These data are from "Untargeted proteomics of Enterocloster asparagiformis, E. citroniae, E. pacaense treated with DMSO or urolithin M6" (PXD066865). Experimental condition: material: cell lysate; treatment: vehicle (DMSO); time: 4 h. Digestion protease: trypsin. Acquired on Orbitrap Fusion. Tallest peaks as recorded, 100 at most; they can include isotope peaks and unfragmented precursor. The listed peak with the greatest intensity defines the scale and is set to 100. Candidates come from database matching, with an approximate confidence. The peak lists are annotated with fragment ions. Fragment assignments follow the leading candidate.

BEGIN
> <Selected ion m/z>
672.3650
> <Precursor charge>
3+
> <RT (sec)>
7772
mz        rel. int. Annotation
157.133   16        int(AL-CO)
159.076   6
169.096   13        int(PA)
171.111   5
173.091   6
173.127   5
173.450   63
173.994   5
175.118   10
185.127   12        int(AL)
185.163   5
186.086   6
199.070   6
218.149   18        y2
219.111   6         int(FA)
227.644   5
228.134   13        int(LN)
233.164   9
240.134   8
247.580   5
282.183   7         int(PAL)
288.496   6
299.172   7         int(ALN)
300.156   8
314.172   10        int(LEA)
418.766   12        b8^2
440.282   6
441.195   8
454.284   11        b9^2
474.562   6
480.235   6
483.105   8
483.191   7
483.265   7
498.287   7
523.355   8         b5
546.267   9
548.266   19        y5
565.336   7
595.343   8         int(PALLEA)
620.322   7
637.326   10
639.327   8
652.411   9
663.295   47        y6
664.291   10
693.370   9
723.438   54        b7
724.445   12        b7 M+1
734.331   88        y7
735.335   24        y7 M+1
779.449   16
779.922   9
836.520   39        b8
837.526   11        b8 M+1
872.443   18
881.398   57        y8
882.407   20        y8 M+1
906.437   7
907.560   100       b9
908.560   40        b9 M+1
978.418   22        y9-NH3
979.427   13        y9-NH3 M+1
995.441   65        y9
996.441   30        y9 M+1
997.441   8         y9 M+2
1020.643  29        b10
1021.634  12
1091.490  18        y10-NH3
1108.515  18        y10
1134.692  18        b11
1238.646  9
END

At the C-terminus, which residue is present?
Lysine, symbol K.

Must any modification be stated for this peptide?
None to report.

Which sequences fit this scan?
KPALLEALALNFADNTDAK 0.99

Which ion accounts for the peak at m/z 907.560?
Peak m/z 907.560 -> b9: the first 9 residues (KPALLEALA), charge 1+.